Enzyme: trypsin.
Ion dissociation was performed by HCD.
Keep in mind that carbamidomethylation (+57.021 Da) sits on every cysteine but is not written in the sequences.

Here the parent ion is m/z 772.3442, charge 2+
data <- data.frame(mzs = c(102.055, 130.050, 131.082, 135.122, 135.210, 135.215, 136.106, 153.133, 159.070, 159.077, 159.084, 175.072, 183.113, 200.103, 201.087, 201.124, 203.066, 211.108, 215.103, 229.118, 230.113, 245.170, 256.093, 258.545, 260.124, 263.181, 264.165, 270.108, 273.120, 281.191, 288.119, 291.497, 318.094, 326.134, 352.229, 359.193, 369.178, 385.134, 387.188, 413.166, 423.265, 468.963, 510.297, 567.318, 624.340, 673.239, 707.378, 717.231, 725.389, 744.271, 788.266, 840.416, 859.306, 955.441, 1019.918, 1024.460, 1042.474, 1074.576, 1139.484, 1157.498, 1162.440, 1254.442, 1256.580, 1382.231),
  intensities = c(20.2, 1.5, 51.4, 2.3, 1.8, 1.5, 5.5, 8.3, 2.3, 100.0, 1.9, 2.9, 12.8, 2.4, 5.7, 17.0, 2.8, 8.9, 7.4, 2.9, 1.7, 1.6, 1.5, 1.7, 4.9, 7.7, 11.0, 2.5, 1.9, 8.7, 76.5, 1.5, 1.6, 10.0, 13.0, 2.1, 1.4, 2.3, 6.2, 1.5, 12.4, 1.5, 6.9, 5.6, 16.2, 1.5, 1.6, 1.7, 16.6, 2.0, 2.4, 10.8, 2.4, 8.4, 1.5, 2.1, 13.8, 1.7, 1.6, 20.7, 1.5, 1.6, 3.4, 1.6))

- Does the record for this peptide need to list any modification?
  Yes, the peptide has a heavy SILAC label on K16.

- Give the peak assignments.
  y1 +K[+6.0201]	153.133
y2 +Q	281.191
y3 +A	352.229
y4 +A	423.265
y5 +S	510.297
y6 +G	567.318
y7 +G	624.340
y8 +T	725.389
y9 +D	840.416
y10 +D	955.441
y11 +S	1042.474
y12 +D	1157.498
y13 +V	1256.580
b2 +SA	159.077
b3 +E	288.119
b4 +V	387.188
y1-H2O	135.122
y1-NH3	136.106
y2-H2O	263.181
y2-NH3	264.165
y8-H2O	707.378
y11-H2O	1024.460
y12-H2O	1139.484
b3-H2O	270.108
b4-H2O	369.178
a2	131.082
a3	260.124
a4	359.193
DS-CO internal	175.072
AQ internal	200.103
AE internal	201.087
EV-CO internal	201.124
DS internal	203.066
EV-H2O internal	211.108
VD internal	215.103
EV internal	229.118
SAA internal	230.113
GGSA internal	273.120
DSD internal	318.094
Imm-E	102.055

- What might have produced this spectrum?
  SAEVDSDDTGGSAAQK[+6.0201]
Match confidence: firm
Alternatives: -

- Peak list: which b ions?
  b2, b3 and b4.